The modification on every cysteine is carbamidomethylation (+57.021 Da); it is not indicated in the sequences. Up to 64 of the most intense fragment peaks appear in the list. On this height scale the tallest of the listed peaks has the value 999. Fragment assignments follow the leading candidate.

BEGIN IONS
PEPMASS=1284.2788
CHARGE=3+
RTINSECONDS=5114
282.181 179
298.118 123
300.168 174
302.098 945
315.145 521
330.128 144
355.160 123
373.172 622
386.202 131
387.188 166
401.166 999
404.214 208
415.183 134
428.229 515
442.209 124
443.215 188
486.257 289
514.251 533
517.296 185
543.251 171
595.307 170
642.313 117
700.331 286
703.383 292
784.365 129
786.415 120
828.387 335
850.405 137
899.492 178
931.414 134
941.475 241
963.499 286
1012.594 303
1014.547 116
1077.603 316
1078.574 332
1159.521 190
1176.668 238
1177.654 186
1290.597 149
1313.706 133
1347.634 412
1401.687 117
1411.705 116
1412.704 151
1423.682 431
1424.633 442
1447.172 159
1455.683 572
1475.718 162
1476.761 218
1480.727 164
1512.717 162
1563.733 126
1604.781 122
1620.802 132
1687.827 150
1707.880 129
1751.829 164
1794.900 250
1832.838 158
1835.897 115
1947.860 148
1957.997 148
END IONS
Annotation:
b4 401.166
b3 302.098
a4 373.172
y25++ 1455.683
b5 514.251
internal WQ 315.145
internal IWQ 428.229
y25-CH4SO++ 1423.682
y11 1347.634
b7 828.387
y5 703.383
a5 486.257
b6 700.331
y7 963.499
b8 941.475
y3 404.214
internal DDVI 443.215
y4 517.296
internal PIA 282.181
y7-CH4SO 899.492
internal IW 300.168
y3-NH3 387.188
y14 1751.829
y12 1475.718
y25-NH3++ 1447.172
y14-CH4SO 1687.827
y10 1290.597
internal DDV 330.128
y6 850.405
y3-H2O 386.202
internal PIAC 442.209
y13 1604.781
y6-CH4SO 786.415
What it could be:
1. ADDVIWQIPIACTSATELDFEKGPDDIM[Oxidation]WLQEK: 99%
Mods: oxidation on M28 | Formula: C171H260N40O57S2 | Calculated monoisotopic mass: 3849.8117 Da | Explained intensity: 65% | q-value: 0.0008 | Species: Dreissena polymorpha | Precursor neutral mass: 3849.815 Da | Residues the ladder does not order: A1-D3, P9-D19, P24-D26, Q31-K33

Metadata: Biological source: Dreissena polymorpha. Digest: trypsin. For these measurements the instrument was Q Exactive HF.